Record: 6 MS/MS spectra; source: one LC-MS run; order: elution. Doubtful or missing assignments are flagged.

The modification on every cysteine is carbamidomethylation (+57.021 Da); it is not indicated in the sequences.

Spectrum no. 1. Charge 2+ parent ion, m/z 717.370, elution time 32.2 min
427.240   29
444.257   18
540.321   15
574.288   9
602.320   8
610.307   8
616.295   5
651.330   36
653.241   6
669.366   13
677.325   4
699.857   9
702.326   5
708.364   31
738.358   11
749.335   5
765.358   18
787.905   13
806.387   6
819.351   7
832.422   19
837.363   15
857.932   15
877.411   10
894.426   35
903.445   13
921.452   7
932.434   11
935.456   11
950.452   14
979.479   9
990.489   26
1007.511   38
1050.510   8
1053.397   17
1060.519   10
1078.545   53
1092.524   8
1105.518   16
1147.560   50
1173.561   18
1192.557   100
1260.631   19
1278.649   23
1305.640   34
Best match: KLSDSAYEIALSH
Assignment confidence: 99%
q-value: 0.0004
Termini: one end was not made by the enzyme
Annotation: 427.240 [y4], 540.321 [y5], 602.320 [b6], 669.366 [y6], 708.364 [parent-H2O 2+], 832.422 [y7], 877.411 [b8-NH3], 894.426 [b8], 903.445 [y8], 990.489 [y9], 1007.511 [b9], 1060.519 [b10-H2O], 1078.545 [b10], 1105.518 [y10], 1192.557 [y11], 1260.631 [b12-H2O], 1278.649 [b12], 1305.640 [y12]

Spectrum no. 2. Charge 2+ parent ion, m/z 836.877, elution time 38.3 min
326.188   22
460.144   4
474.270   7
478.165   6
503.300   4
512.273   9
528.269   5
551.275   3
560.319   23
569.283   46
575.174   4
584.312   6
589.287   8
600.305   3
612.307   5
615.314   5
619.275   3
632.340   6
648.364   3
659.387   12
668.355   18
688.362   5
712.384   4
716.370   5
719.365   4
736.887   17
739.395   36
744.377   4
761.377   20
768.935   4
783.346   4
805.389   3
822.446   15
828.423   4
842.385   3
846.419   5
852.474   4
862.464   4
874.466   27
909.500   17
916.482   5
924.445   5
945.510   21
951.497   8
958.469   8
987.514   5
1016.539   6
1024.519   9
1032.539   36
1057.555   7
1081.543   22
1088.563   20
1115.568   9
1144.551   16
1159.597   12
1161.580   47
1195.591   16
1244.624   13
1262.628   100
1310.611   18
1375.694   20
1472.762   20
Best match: AGSM[Oxidation]DNGDGIAVGWLGH
Assignment confidence: 99%
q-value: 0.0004
Species: Arabidopsis thaliana
Termini: one end was not made by the enzyme
Annotation: 326.188 [y3], 460.144 [b5-H2O], 478.165 [b5], 569.283 [y5], 575.174 [b6-NH3], 589.287 [y12-H2O 2+], 668.355 [y6], 739.395 [y7], 852.474 [y8], 909.500 [y9], 1024.519 [y10], 1081.543 [y11], 1195.591 [y12], 1310.611 [y13]

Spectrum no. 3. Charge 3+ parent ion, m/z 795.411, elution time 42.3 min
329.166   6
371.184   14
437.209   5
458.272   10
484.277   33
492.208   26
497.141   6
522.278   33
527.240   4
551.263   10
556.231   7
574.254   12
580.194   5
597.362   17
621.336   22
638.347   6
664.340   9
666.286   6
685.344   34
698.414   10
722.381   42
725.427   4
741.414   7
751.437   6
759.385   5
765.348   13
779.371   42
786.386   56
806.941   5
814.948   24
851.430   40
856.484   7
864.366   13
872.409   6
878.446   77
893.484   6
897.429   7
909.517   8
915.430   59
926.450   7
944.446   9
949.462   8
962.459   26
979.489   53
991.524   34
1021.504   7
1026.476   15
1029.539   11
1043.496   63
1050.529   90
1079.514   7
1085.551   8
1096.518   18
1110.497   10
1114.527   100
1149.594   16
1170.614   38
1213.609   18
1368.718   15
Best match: LIQEITASANEVAQETYSLM[Oxidation]R isolated at M+1
Assignment confidence: 90%
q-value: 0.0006
Annotation: 458.272 [y4-CH4SO], 484.277 [b4], 522.278 [y4], 597.362 [b5], 621.336 [y5-CH4SO], 685.344 [y5], 698.414 [b6], 751.437 [b7-H2O], 786.386 [y6], 851.430 [y7-CH4SO], 856.484 [b8], 897.429 [y7-H2O], 909.517 [b9-H2O], 915.430 [y7], 979.489 [y8-CH4SO], 1026.476 [y8-NH3], 1043.496 [y8], 1050.529 [y9-CH4SO], 1096.518 [y9-H2O], 1114.527 [y9], 1149.594 [y10-CH4SO], 1170.614 [b11], 1213.609 [y10]

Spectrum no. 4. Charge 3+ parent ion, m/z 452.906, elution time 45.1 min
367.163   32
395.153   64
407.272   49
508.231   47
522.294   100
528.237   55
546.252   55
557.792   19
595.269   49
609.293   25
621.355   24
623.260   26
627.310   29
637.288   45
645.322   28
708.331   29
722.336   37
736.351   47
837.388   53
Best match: LELQEVVDFLK plus an aluminium ion in place of three protons (+23.958 Da), site not determined
Assignment confidence: 90%
Annotation: 395.153 [int E[Cation:Al]LQ], 407.272 [y3], 508.231 [b4], 522.294 [y4], 621.355 [y5], 637.288 [b5], 736.351 [b6]

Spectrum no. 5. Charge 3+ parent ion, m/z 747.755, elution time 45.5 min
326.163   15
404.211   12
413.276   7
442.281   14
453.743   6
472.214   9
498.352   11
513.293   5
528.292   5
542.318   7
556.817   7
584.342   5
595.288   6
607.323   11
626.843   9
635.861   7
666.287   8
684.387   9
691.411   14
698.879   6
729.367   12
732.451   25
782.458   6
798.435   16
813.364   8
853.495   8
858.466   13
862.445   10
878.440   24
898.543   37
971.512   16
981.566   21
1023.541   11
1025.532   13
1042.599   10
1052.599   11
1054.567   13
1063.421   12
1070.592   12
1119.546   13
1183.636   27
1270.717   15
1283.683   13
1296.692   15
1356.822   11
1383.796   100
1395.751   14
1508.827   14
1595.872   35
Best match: VTLVELSRPSTSLPDILSGIGS
Assignment confidence: 90%
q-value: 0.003
Species: Arabidopsis thaliana
Termini: one end was not made by the enzyme
Annotation: 413.276 [b4], 542.318 [b5], 626.843 [b12-H2O 2+], 635.861 [b12 2+], 798.435 [b15 2+], 858.466 [y9], 898.543 [b8], 1270.717 [b12], 1383.796 [b13], 1595.872 [b15]

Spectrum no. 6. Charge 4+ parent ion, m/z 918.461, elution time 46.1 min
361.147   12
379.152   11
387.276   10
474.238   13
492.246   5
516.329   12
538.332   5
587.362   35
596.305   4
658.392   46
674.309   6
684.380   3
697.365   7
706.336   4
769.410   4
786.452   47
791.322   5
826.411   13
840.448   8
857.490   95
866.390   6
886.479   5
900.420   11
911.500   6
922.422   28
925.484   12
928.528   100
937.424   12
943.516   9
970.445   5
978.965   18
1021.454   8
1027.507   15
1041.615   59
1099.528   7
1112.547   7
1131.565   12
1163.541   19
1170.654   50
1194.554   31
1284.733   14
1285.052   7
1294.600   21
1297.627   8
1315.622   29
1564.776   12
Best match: GGYTISDDSSGNKPDVILIGTGSELEIAAQAAEVLR + an aluminium ion in place of three protons (+23.958 Da) (site open)
Assignment confidence: 40%
Annotation: 361.147 [b4-H2O], 387.276 [y3], 474.238 [b5-H2O], 492.246 [b5], 587.362 [y5], 658.392 [y6], 786.452 [y7], 857.490 [y8], 911.500 [y9-NH3], 922.422 [b18 2+], 928.528 [y9], 970.445 [b19-NH3 2+], 978.965 [b19 2+], 1041.615 [y10], 1170.654 [y11], 1194.554 [b24 2+], 1315.622 [b26 2+]

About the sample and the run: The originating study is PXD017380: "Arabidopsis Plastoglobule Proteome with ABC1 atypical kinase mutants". The sample material stems from Arabidopsis thaliana. Conditions of this sample: strain: Col-0; time: 2.5 weeks growth; medium: soil, 16 hour photoperiod. The proteins had been digested by trypsin. Spectra from Q Exactive.